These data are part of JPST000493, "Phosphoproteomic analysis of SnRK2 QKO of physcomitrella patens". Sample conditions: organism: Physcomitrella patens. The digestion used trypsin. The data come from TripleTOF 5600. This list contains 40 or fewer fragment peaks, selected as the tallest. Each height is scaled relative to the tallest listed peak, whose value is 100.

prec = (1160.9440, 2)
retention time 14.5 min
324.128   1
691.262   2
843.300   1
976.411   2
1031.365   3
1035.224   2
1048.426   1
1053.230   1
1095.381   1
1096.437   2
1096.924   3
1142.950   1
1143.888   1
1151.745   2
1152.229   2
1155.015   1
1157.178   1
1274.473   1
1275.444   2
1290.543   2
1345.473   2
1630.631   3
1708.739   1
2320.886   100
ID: GQM[+15.9949]GDSVGEVANESTTC[+305.0682]SDL
Est. probability: 35%
Runners-up: other 65%
Assignments:
parent: 2320.886
y7: 1031.365
y13: 1630.631
b7: 691.262
y10: 1345.473
b10: 976.411
b13: 1290.543
y9: 1274.473
y5: 843.300